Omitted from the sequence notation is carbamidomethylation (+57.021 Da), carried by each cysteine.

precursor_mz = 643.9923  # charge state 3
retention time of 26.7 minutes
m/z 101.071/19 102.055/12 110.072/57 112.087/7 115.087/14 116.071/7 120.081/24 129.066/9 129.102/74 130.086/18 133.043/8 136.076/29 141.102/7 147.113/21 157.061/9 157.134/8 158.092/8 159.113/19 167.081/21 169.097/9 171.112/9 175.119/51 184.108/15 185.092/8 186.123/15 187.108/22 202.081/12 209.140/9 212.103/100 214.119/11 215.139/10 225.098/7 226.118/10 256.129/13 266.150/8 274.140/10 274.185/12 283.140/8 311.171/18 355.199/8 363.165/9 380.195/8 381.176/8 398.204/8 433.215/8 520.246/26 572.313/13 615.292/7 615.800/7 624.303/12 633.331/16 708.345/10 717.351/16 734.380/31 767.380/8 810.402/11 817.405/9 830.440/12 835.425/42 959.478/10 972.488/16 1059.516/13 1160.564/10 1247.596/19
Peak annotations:
175.119 → y1
433.215 → y5
520.246 → y6
633.331 → y7
734.380 → y8
835.425 → y9
972.488 → y10
1059.516 → y11
1160.564 → y12
1247.596 → y13
624.303 → y13^2+
717.351 → y15^2+
810.402 → y17^2+
212.103 → b2
311.171 → b3
398.204 → b4
158.092 → y1-NH3
615.292 → y13-H2O^2+
708.345 → y15-H2O^2+
380.195 → b4-H2O
381.176 → b4-NH3
184.108 → a2
159.113 → internal VS-CO
169.097 → internal VS-H2O
186.123 → internal NV-CO
187.108 → internal VS
202.081 → internal SGG
214.119 → internal NV
215.139 → internal TI
225.098 → internal SH
256.129 → internal SVS-H2O
274.140 → internal SVS
110.072 → imm. H
112.087 → imm. R-NH3
615.800 → y13-H2O^2+ isotope
Possible identities:
* PNVSVSVSTSHTTISGGGSR: 0.99
Chemical formula: C78H132N26O31
Theoretical neutral mass: 1928.9552 Da
Mass error: -0.1 ppm
Source protein: Keratin, type II cytoskeletal 1 (KRT1, P04264)
Protein's organism: Homo sapiens
Neutral mass: 1928.955 Da

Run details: Species of origin: Homo sapiens. Conditions of this sample: material: peripheral blood mononuclear cells; treatment: inflammatory stimulation plus dexamethasone; extract: cytoplasmic proteins. Fragmentation: HCD.